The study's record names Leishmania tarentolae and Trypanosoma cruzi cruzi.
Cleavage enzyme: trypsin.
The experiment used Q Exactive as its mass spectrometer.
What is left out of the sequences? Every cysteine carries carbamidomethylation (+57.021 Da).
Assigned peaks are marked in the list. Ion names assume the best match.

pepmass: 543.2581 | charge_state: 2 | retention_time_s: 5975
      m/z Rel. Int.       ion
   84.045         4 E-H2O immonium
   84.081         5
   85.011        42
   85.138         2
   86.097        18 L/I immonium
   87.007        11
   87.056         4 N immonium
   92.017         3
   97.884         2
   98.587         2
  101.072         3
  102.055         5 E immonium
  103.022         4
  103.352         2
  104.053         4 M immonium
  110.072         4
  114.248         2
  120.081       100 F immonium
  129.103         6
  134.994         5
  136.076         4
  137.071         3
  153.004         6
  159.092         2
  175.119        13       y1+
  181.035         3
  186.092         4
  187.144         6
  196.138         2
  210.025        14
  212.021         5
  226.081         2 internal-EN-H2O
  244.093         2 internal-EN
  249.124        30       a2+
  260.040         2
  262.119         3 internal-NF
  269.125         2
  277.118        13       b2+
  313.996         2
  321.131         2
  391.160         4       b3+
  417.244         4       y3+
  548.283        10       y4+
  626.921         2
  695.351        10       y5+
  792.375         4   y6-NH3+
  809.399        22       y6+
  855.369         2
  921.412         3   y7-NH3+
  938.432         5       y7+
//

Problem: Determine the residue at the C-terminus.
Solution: That is arginine (R).

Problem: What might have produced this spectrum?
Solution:
#1 FENFMIER | very high

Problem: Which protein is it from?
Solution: 2-oxoisovalerate dehydrogenase subunit alpha (LtaPh_2116300, A0A640KG17, Leishmania tarentolae), residues 400 to 407.

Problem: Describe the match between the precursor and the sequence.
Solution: Since the calculated m/z is 543.2579, the error works out to +0.4 ppm.

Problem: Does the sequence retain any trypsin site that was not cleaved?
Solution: No.